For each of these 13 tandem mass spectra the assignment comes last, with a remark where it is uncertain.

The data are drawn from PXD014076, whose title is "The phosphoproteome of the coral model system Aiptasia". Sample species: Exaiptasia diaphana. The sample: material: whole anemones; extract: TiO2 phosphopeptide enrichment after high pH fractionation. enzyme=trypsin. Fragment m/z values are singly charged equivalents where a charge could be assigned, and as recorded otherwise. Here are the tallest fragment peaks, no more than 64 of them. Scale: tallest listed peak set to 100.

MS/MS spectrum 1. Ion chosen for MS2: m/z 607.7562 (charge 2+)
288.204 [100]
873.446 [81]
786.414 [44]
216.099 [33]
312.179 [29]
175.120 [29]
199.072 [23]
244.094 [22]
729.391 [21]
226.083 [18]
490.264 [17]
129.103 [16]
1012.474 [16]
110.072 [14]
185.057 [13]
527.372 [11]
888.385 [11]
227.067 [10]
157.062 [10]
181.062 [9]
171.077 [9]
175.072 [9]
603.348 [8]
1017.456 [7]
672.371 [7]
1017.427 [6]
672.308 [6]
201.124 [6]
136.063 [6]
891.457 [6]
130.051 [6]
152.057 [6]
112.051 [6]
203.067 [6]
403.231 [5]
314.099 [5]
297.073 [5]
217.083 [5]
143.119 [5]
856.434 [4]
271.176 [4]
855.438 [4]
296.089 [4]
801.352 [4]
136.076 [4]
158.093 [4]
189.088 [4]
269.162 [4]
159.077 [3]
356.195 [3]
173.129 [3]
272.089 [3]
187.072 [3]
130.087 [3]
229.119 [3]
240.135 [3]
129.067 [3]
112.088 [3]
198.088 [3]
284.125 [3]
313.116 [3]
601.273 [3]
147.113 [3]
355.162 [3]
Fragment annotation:
ion	m/z
y1	175.120
y2	288.204
y3	403.231
y4	490.264
y5	603.348
b2	244.094
y1-NH3	158.093
y2-NH3	271.176
y6-H3PO4	672.371
y7-H3PO4	729.391
y8-H3PO4	786.414
y9-H3PO4	873.446
b2-H2O	226.083
b2-NH3	227.067
b3-H2O	313.116
b3-NH3	314.099
a2	216.099
internal-LS-CO	173.129
internal-SD-CO	175.072
internal-SD-H2O	185.057
internal-ES-CO	189.088
internal-ES-H2O	199.072
internal-LS	201.124
internal-SD	203.067
internal-ES	217.083
internal-DI	229.119
imm. R-NH3	112.088
Leading candidate: NESGGS[Phospho]LSDIR - 0.99

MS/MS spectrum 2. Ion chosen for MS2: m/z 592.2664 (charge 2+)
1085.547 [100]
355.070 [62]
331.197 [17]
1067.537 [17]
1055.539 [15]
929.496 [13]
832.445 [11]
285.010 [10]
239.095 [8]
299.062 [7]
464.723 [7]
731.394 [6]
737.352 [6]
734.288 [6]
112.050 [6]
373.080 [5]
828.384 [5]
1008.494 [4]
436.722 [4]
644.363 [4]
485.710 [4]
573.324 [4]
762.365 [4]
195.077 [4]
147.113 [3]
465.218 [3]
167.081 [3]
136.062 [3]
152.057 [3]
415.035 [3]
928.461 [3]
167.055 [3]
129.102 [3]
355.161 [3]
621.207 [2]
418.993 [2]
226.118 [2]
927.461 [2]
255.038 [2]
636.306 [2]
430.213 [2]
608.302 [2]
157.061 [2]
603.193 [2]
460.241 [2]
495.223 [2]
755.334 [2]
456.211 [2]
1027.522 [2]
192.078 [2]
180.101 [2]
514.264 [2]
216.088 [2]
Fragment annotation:
ion	m/z
y1	147.113
y3	331.197
y4	460.241
y5	573.324
y6	644.363
y7	731.394
y8	832.445
y9	929.496
b2	255.038
y1-H2O	129.102
b2-H3PO4	157.061
b4-H3PO4	355.161
Leading candidate: SS[Phospho]PTSALEPSK - 0.50 / S[Phospho]SPTSALEPSK - 0.45

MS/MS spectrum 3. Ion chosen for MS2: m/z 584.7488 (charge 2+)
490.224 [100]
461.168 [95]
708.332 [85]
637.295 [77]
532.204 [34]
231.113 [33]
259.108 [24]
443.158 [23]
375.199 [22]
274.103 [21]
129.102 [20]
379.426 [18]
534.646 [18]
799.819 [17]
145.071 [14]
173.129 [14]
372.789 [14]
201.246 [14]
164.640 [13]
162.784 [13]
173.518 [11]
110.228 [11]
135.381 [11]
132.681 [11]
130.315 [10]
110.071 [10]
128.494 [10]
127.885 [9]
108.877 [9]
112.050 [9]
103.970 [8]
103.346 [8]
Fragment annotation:
ion	m/z
y3	375.199
y4	490.224
y5	637.295
y6	708.332
b2	259.108
b4	461.168
b5	532.204
y1-H2O	129.102
b4-H2O	443.158
a2	231.113
internal-SDA	274.103
Leading candidate: [Gln->pyro-Glu]-QFSDAFDNNK - 0.99

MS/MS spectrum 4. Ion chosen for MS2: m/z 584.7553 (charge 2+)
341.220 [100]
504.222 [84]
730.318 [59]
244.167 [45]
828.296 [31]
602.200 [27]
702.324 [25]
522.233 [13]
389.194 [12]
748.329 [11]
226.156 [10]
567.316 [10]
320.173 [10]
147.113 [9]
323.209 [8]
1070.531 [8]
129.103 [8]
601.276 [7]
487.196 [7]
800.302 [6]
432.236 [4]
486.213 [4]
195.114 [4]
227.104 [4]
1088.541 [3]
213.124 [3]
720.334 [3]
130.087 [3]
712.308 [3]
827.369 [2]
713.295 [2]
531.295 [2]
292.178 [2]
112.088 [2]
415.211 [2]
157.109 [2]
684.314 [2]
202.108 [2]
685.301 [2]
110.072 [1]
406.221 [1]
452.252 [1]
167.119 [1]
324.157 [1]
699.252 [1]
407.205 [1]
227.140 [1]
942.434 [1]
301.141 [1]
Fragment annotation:
ion	m/z
y1	147.113
y2	244.167
y3	341.220
y5	567.316
b2	320.173
b4	602.200
b5	699.252
b6	828.296
y1-H2O	129.103
y1-NH3	130.087
y2-H2O	226.156
y2-NH3	227.140
y3-H2O	323.209
y4-H2O	452.252
b3-H3PO4	389.194
b4-H3PO4	504.222
b5-H3PO4	601.276
b5-H3PO4 2+	301.141
b6-H3PO4	730.318
b7-H3PO4	827.369
a2	292.178
a6	800.302
internal-PP-CO	167.119
internal-PP	195.114
internal-PE	227.104
internal-PEP	324.157
imm. R-NH3	112.088
Leading candidate: RYS[Phospho]DPEPPK - 0.99

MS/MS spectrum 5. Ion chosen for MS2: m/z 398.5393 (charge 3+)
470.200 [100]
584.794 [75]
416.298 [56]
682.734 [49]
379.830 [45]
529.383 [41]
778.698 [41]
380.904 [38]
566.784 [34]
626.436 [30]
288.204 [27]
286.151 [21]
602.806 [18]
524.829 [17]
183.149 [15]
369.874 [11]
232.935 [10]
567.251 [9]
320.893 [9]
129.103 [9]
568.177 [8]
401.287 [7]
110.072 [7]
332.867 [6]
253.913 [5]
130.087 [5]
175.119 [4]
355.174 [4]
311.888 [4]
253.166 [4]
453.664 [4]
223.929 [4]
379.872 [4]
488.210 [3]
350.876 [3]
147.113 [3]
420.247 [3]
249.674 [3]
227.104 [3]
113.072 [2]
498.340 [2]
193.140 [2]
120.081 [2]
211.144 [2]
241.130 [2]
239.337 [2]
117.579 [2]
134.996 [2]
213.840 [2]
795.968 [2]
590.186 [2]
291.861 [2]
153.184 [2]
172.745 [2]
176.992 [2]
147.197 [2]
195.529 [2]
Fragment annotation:
ion	m/z
y1	147.113
y3	416.298
y4	529.383
y5	626.436
b2	286.151
b4	568.177
y1-H2O	129.103
y1-NH3	130.087
b3-H3PO4	355.174
b4-H3PO4	470.200
b5-H3PO4	567.251
Leading candidate: RES[Phospho]DPLIRK - 0.99

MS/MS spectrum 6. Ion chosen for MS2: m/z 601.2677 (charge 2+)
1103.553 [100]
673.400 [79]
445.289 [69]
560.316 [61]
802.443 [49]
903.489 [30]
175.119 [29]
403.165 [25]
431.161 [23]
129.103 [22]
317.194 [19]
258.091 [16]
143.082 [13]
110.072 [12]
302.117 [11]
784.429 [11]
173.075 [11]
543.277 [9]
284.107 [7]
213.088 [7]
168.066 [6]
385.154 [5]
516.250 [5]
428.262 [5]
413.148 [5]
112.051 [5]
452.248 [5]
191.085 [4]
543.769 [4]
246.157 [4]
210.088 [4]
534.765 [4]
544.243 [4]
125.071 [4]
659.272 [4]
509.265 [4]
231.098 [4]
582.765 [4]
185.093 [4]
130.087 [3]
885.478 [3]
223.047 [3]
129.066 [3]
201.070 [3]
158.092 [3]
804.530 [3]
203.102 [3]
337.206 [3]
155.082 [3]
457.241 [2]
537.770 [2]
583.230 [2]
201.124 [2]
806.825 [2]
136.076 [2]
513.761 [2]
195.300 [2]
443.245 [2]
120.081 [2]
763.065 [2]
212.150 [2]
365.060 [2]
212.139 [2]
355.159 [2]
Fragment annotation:
ion	m/z
y1	175.119
y2	246.157
y3	317.194
y4	445.289
y5	560.316
y6	673.400
y6 2+	337.206
y7	802.443
y8	903.489
y8 2+	452.248
y1-NH3	158.092
y4-NH3	428.262
y7-H2O	784.429
y8-H2O	885.478
y8-H2O 2+	443.245
b2-H3PO4	201.070
b3-H3PO4	302.117
b4-H3PO4	431.161
b5-H3PO4	544.243
b6-H3PO4	659.272
internal-AA	143.082
internal-TE-CO	203.102
internal-TE-H2O	213.088
internal-TE	231.098
Leading candidate: S[Phospho]MTEIDKAAR - 0.99

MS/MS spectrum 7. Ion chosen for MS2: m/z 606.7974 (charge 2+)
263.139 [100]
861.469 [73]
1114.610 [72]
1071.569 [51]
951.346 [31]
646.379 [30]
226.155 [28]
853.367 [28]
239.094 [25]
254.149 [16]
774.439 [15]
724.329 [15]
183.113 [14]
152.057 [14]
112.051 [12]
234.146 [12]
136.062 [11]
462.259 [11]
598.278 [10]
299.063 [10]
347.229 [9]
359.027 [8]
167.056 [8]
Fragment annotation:
ion	m/z
y2	234.146
y3	347.229
y4	462.259
y6	646.379
y7	774.439
y8	861.469
b3-H3PO4	254.149
Leading candidate: AS[Phospho]LSQALDLSK - 0.98

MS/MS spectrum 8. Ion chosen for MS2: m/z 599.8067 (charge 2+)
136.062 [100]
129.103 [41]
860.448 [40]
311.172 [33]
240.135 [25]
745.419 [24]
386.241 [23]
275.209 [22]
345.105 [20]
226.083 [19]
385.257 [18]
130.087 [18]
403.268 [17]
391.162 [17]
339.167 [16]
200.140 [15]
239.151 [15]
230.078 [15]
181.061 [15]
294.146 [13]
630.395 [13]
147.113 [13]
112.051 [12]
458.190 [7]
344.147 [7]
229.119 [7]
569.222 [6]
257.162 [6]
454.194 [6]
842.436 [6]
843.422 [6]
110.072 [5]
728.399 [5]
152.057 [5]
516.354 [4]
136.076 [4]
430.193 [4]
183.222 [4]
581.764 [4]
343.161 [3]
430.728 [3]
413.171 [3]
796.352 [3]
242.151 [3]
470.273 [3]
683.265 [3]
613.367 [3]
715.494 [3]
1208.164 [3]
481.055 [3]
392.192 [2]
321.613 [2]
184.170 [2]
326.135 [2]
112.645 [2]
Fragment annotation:
ion	m/z
y1	147.113
y2	275.209
y3	403.268
y4	516.354
y5	630.395
y6	745.419
y7	860.448
y7 2+	430.728
b2	226.083
b3	339.167
b4	454.194
b5	569.222
b6	683.265
b7	796.352
y1-H2O	129.103
y1-NH3	130.087
y3-H2O	385.257
y3-NH3	386.241
y5-NH3	613.367
y6-NH3	728.399
y7-H2O	842.436
y7-NH3	843.422
a3	311.172
internal-LD	229.119
internal-DN	230.078
internal-IQ	242.151
internal-QK	257.162
internal-NLD	343.161
internal-LDD	344.147
internal-DDN	345.105
internal-NLDD	458.190
Leading candidate: [Gln->pyro-Glu]-QNLDDNIQKK - 0.99

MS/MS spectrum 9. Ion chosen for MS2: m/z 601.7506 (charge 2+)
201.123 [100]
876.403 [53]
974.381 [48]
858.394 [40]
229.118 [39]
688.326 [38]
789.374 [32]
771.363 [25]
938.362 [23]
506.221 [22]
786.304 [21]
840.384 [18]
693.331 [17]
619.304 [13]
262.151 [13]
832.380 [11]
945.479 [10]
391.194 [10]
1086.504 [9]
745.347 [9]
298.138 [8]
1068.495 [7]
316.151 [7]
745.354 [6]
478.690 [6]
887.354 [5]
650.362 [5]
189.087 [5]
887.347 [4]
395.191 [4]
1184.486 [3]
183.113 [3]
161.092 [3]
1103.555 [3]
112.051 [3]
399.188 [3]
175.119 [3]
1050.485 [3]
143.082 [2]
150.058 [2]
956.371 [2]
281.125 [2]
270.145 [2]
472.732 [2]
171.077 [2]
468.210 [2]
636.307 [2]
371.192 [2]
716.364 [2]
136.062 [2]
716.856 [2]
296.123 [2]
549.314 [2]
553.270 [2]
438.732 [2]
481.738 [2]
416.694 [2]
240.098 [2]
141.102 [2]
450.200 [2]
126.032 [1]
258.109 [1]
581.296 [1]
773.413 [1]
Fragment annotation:
ion	m/z
y1	175.119
y2	262.151
y3	391.194
y4	506.221
y5	619.304
y6	786.304
y7	887.347
y8	974.381
b2	229.118
b3	316.151
y6-H3PO4	688.326
y7-H3PO4	789.374
y7-H3PO4 2+	395.191
y8-H3PO4	876.403
y8-H2O	956.371
y8-H2O 2+	478.690
b3-H2O	298.138
b4-H2O	399.188
a2	201.123
internal-ST-CO	161.092
internal-ST-H2O	171.077
internal-ST	189.087
Leading candidate: DLSTS[Phospho]LDESR - 0.99

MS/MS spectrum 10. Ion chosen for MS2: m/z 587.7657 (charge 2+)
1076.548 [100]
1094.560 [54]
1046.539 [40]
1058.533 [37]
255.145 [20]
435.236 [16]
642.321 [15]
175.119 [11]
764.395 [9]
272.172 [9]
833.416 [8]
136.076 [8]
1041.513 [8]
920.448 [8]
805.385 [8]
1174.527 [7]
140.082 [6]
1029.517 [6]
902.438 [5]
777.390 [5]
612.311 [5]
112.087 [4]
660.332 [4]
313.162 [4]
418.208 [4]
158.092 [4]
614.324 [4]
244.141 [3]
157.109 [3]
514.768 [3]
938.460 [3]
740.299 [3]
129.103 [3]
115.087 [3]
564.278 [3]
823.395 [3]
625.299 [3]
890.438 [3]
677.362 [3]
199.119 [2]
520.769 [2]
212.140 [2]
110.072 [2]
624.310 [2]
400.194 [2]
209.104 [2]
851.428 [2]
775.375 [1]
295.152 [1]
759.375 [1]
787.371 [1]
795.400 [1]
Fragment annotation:
ion	m/z
y1	175.119
y2	272.172
y3	435.236
y4	564.278
y5	677.362
y6	764.395
b2	244.141
b6	740.299
y1-H2O	157.109
y1-NH3	158.092
y2-NH3	255.145
y3-NH3	418.208
y5-NH3	660.332
y7-H3PO4	833.416
y8-H3PO4	920.448
b3-H3PO4	313.162
b4-H3PO4	400.194
b6-H3PO4	642.321
b7-H3PO4	805.385
b8-H3PO4	902.438
precursor	1174.527
imm. R-NH3	112.087
imm. Y	136.076
Leading candidate: RSS[Phospho]SLEYPR - 0.70 / RS[Phospho]SSLEYPR - 0.25

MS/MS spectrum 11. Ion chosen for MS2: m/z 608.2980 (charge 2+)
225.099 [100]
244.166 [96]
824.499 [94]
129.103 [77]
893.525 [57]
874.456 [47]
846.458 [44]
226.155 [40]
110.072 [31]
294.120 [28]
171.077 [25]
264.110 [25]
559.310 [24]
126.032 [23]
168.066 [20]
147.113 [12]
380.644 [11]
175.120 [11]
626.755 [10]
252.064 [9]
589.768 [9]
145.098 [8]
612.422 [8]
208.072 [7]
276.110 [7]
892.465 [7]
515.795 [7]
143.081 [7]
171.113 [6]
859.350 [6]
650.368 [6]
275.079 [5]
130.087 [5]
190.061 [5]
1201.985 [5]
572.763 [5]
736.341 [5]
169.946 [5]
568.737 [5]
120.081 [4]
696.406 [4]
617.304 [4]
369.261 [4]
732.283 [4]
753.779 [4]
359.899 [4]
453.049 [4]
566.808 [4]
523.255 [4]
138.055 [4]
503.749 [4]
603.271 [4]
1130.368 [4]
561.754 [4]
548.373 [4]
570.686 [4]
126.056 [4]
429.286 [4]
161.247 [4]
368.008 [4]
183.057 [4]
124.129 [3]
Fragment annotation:
ion	m/z
y1	147.113
y2	244.166
y5	612.422
y7	824.499
b2	225.099
b6 2+	380.644
b7	859.350
y1-H2O	129.103
y1-NH3	130.087
y2-H2O	226.155
y8-H3PO4	893.525
y9-H3PO4 2+	515.795
b3-H3PO4	294.120
b8-H3PO4	874.456
precursor-H3PO4 2+	559.310
internal-RVI	369.261
imm. H	110.072
Leading candidate: SHS[Phospho]PDRVIPK - 0.99

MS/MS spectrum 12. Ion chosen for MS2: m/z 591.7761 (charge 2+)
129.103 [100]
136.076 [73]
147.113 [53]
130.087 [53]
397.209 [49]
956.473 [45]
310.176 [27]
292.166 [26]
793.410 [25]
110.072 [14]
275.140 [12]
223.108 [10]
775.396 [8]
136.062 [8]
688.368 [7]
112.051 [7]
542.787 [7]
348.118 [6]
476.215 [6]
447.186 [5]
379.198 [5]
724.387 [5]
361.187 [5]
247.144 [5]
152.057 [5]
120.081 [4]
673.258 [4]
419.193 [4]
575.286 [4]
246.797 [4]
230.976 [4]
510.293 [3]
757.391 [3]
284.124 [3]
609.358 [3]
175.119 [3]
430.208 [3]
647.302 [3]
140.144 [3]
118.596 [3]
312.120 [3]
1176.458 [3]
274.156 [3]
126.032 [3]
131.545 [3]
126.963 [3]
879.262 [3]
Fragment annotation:
ion	m/z
y1	147.113
y2	310.176
y3	397.209
y4	510.293
y5	609.358
y6	724.387
b2	292.166
b5	673.258
y1-H2O	129.103
y1-NH3	130.087
y3-H2O	379.198
y7-H3PO4	793.410
y8-H3PO4	956.473
b2-H2O	274.156
b2-NH3	275.140
b3-H3PO4	361.187
b4-H3PO4	476.215
b5-H3PO4	575.286
b6-H3PO4	688.368
b7-H3PO4	775.396
precursor-H3PO4 2+	542.787
imm. Y	136.076
Leading candidate: KYS[Phospho]DVLSYK - 0.99

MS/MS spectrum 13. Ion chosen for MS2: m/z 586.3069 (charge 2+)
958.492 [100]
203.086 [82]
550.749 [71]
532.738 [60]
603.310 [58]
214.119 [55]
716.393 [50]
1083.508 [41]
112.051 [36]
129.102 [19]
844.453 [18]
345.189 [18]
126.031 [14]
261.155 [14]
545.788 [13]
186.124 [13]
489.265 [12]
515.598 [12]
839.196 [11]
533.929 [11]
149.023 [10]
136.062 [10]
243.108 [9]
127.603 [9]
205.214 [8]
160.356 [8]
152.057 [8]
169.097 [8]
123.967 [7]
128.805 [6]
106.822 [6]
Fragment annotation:
ion	m/z
y2	261.155
y4	489.265
y5	603.310
y6	716.393
y7	844.453
y8	958.492
b2	214.119
y1-H2O	129.102
a2	186.124
internal-NQ	243.108
Leading candidate: VNNQLNDLNK - 0.99